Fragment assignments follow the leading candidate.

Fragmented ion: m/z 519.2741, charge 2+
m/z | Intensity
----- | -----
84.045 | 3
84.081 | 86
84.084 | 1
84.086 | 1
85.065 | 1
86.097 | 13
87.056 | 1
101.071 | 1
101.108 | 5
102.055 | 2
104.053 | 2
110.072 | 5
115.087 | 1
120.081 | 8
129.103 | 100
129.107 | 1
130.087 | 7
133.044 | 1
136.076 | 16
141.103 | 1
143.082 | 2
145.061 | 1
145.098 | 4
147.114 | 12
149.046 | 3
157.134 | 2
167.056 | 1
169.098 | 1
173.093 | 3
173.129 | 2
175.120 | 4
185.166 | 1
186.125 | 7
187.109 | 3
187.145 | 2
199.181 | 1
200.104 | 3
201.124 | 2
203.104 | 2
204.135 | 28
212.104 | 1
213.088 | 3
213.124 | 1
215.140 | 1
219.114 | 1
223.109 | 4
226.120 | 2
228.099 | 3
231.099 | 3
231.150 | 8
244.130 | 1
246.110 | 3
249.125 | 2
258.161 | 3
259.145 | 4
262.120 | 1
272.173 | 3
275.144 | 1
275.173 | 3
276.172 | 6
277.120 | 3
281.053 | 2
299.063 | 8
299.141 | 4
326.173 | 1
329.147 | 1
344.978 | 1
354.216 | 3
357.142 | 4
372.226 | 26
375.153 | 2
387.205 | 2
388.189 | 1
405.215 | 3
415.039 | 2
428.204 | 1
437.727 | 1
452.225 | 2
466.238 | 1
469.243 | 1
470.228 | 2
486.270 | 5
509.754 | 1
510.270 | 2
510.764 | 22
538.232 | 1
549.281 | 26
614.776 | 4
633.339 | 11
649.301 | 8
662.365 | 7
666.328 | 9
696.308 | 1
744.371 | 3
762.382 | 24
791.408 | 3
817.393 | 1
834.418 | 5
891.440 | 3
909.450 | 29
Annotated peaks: [(147.114, "y1"), (204.135, "y2"), (275.173, "y3"), (372.226, "y4"), (486.270, "y5"), (633.339, "y6"), (762.382, "y7"), (909.450, "y8"), (276.172, "b2"), (405.215, "b3"), (666.328, "b5"), (834.418, "b7"), (891.440, "b8"), (129.103, "y1-H2O"), (130.087, "y1-NH3"), (186.125, "y2-H2O"), (187.109, "y2-NH3"), (354.216, "y4-H2O"), (469.243, "y5-NH3"), (744.371, "y7-H2O"), (258.161, "b2-H2O"), (259.145, "b2-NH3"), (387.205, "b3-H2O"), (388.189, "b3-NH3"), (649.301, "b5-NH3"), (817.393, "b7-NH3"), (101.108, "a1"), (510.270, "parent-H2O++"), (510.764, "parent-NH3++"), (226.120, "internal-PAG"), (538.232, "internal-FEFN"), (84.045, "immonium E-H2O"), (84.081, "immonium K-NH3"), (87.056, "immonium N"), (102.055, "immonium E"), (120.081, "immonium F")]
Peptide: KFEFNPAGK (prob. 99%)
Calculated mass: 1036.5342 Da
Mass error: -0.5 ppm
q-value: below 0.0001
Residues whose order the peaks leave open: none
Likely also present: SGTELPNYR (2+), giving b2 145.061, y1 175.120, b3 246.110, b4 375.153, y3 452.225, y4 549.281, y5 662.365, y6 791.408

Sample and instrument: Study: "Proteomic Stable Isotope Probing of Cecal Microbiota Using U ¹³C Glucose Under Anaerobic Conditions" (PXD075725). Recorded for this sample: organism: mouse cecal microbiota; treatment: 100% U-13C glucose labelling; medium: deoxygenated M9 medium with 0.3 g/L sodium thioglycolate; setting: anaerobic incubation. The sample was digested using trypsin. Instrument: Orbitrap Fusion Lumos (fragmentation by HCD).